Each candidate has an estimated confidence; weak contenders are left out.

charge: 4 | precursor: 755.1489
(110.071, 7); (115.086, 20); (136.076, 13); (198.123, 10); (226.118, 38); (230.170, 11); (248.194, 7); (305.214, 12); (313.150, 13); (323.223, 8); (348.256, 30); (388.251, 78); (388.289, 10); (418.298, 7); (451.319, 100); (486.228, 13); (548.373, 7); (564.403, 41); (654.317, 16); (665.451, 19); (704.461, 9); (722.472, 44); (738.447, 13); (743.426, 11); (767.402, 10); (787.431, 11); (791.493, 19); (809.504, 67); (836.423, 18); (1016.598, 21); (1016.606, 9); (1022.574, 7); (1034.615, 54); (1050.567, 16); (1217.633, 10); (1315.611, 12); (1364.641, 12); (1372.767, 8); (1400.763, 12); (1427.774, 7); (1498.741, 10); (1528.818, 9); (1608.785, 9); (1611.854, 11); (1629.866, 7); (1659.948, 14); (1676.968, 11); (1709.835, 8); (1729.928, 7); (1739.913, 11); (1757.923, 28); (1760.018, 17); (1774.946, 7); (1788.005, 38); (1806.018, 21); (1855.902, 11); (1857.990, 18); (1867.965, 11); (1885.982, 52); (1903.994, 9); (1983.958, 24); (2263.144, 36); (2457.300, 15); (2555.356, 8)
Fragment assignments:
| m/z | ion |
|---|---|
| 451.319 | y1 +K(tmtpro) |
| 564.403 | y2 +L |
| 665.451 | y3 +T |
| 722.472 | y4 +G |
| 809.504 | y5 +S |
| 1034.615 | y7 +PQ |
| 486.228 | b1 +(tmtpro)-T(ph) |
| 654.317 | b3 +PA |
| 767.402 | b4 +L |
| 1315.611 | b8 |
| 1855.902 | b13 |
| 1983.958 | b14 +Q |
| 704.461 | y4-H2O |
| 791.493 | y5-H2O |
| 1016.606 | y7-H2O |
| 836.423 | b5-H3PO4 |
| 1217.633 | b8-H3PO4 |
| 1427.774 | b10-H3PO4 |
| 1528.818 | b11-H3PO4 |
| 1608.785 | b11-H2O |
| 1629.866 | b12-H3PO4 |
| 1709.835 | b12-H2O |
| 1757.923 | b13-H3PO4 |
| 1885.982 | b14-H3PO4 |
| 198.123 | internal PQ-CO |
| 226.118 | internal PQ |
| 313.150 | internal PQS |
| 305.214 | whole tag |
Putative peptide: (tmtpro)-T(ph)PALS(ph)PQRPLTTQQPQSGTLK(tmtpro), probability 0.99
Mods: a TMTpro tag on the N-terminus, phosphorylation on T1, phosphorylation on S5 and a TMTpro tag on K21; Monoisotopic mass: 3016.5645 Da; Backbone bonds with an ion: 11 of 20; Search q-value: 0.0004; Source protein: Synapsin-2 (Syn2, Q63537); Protein's organism: Rattus norvegicus; Neutral mass: 3016.566 Da; Order taken from the database: P2-A3, S5-R8, P9-Q13, P15-Q16

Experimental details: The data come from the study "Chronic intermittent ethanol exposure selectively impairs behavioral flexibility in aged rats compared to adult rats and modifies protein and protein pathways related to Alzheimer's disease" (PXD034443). Organism(s): Rattus norvegicus. Conditions of this sample: material: hippocampus; time: aged (70 weeks old at start); extract: phosphopeptide enrichment; tmt mix: ethanol gavage and water gavage rats; fraction: 4. The protein sample was treated with trypsin for digestion. The data come from Q Exactive HF.